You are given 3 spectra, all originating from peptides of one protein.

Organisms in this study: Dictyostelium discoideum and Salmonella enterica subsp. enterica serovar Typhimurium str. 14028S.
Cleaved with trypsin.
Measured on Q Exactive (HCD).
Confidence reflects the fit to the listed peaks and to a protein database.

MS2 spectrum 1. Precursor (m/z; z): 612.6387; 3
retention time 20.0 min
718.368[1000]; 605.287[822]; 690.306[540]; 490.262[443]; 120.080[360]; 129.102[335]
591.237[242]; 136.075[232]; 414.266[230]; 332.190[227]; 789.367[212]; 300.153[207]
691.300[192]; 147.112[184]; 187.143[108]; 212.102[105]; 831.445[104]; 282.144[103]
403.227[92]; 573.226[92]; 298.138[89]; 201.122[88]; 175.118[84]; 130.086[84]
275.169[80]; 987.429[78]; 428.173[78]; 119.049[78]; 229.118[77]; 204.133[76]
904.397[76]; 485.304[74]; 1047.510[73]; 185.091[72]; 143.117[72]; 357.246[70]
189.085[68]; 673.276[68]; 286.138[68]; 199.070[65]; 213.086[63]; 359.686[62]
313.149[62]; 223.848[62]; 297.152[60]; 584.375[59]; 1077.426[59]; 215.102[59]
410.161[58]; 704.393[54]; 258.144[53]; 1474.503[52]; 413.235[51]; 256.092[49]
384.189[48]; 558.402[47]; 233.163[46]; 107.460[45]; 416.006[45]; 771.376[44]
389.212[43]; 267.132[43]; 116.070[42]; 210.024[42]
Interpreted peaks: 129.102 y1-H2O, 130.086 y1-NH3, 136.075 immonium Y, 147.112 y1, 185.091 a2, 201.122 internal-LD-CO, 212.102 internal-PN, 213.086 b2, 215.102 internal-VD, 229.118 internal-LD, 258.144 y2-NH3, 275.169 y2, 313.149 internal-PNT, 332.190 y3, 359.686 y7++, 403.227 y4, 410.161 b4-H2O, 428.173 b4, 490.262 y5, 573.226 b5-H2O, 591.237 b5, 605.287 y6, 673.276 b6-NH3, 690.306 b6, 718.368 y7, 789.367 b7, 831.445 y8, 904.397 b8, 987.429 b9-H2O
Best hit: DPNTYVVDTILDSAGQK (0.99)

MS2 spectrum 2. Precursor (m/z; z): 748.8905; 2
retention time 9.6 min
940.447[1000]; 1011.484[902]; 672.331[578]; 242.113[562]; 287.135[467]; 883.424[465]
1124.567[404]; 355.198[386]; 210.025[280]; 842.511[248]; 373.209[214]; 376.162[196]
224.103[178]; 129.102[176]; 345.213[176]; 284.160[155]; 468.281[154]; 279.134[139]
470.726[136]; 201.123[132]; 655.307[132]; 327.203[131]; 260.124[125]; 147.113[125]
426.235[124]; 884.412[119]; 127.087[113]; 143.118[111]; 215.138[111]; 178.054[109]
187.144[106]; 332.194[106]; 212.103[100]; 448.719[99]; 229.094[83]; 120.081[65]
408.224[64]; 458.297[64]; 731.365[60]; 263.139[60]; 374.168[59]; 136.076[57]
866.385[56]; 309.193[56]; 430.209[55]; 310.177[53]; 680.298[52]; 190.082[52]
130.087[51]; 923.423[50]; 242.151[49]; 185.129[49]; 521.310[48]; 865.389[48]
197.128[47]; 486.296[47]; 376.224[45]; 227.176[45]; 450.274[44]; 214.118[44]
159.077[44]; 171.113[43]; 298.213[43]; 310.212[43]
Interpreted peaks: 129.102 y1-H2O, 130.087 y1-NH3, 147.113 y1, 159.077 b2, 185.129 internal-LA, 187.144 internal-TI-CO, 197.128 internal-TI-H2O, 212.103 internal-PN, 215.138 internal-TI, 227.176 internal-IL, 242.113 b3-H2O, 242.151 internal-LAG, 260.124 b3, 298.213 internal-ILA, 332.194 y3, 345.213 a4, 355.198 b4-H2O, 373.209 b4, 458.297 a5, 468.281 b5-H2O, 470.726 y9++, 486.296 b5, 655.307 y6-NH3, 672.331 y6, 883.424 y8, 923.423 y9-NH3, 940.447 y9, 1011.484 y10, 1124.567 y11
Best hit: ASTILAGPNPNEANK (0.99)

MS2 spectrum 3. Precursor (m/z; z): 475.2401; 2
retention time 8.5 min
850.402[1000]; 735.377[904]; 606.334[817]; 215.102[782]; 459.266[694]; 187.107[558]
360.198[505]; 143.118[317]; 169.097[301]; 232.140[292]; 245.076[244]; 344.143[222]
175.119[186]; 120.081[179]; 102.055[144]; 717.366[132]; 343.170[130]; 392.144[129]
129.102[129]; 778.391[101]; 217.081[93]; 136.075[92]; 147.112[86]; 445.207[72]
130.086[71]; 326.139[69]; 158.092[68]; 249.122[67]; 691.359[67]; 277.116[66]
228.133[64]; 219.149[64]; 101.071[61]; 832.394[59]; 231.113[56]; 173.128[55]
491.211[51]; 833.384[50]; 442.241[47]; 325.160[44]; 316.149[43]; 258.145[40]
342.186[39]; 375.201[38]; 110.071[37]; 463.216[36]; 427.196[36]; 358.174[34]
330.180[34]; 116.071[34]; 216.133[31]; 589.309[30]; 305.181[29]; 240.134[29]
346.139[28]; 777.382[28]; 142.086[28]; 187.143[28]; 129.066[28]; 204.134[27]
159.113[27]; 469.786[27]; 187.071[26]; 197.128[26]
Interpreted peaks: 101.071 immonium Q, 102.055 immonium E, 120.081 immonium F, 158.092 y1-NH3, 175.119 y1, 187.107 a2, 215.102 b2, 217.081 internal-DE-CO, 228.133 internal-VQ, 232.140 y2, 245.076 internal-DE, 249.122 internal-EF-CO, 277.116 internal-EF, 316.149 a3, 342.186 y3-H2O, 343.170 y3-NH3, 344.143 b3, 360.198 y3, 375.201 internal-FVQ, 392.144 internal-DEF, 442.241 y4-NH3, 459.266 y4, 463.216 a4, 491.211 b4, 589.309 y5-NH3, 606.334 y5, 717.366 y6-H2O, 735.377 y6, 832.394 y7-H2O, 850.402 y7
Best hit: VDEFVQGR (0.99)

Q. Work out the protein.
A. 6-phosphogluconate dehydrogenase, decarboxylating (gnd, Q8TA03, Dictyostelium discoideum).

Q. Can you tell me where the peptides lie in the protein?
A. VDEFVQGR (41-48), DPNTYVVDTILDSAGQK (250-266), ASTILAGPNPNEANK (305-319).

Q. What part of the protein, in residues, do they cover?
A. The coverage comes to 40 of 493 residues, or 8%.